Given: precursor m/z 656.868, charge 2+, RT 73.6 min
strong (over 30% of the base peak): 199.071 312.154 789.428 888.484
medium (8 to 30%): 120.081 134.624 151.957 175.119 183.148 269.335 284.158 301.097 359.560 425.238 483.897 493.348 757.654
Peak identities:
120.081	imm F
175.119	y1
199.071	b2
284.158	a3
312.154	b3
425.238	b4
789.428	y6
888.484	y7
Leading candidate: [+26.0157]-DGLIVPIFQER
Reliability: 85%
Modifications: an acetaldehyde adduct on the N-terminus | Theoretical neutral mass: 1311.7187 Da | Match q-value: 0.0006 | Protein match: Tissue alpha-L-fucosidase (FUCA1, P04066) | Stretches of unproven order: D1-G2, P6-E10

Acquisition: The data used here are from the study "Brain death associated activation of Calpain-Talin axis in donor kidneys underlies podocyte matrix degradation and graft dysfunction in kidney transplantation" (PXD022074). Sample: Homo sapiens. Sample conditions: run type: fraction series; material: kidney cortex biopsy, pooled; fraction: gel slice 13. For digestion, trypsin was used. The data come from Q Exactive HF.